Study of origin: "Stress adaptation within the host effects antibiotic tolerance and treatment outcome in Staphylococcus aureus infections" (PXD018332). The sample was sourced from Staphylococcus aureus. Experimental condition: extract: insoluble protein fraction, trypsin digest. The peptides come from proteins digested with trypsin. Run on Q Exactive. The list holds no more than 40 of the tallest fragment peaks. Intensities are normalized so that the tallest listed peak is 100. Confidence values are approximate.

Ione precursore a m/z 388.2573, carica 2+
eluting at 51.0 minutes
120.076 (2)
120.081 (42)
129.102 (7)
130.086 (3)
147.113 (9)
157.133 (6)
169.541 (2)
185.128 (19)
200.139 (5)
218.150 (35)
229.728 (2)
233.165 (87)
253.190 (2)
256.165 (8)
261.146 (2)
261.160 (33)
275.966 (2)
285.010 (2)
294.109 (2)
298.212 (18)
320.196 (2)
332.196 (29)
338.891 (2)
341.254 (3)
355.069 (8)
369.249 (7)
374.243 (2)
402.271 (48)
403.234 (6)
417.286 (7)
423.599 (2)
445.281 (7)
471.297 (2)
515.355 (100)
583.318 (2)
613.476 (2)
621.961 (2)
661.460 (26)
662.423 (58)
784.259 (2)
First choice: LFIAIAK (0.99)
PTMs: none
Molecular formula: C39H66N8O8
Share of listed intensity explained: 88%
Backbone bonds with an ion: 6 of 6
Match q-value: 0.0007
Precursor neutral mass: 774.500 Da
Ions assigned: 120.081 imm F, 129.102 y1-H2O, 130.086 y1-NH3, 147.113 y1, 157.133 internal IA-CO, 185.128 internal IA, 200.139 y2-H2O, 218.150 y2, 233.165 a2, 256.165 internal AIA, 261.160 b2, 298.212 internal IAI, 332.196 internal FIA, 369.249 internal IAIA, 374.243 b3, 402.271 y4, 417.286 a4, 445.281 b4, 515.355 y5, 662.423 y6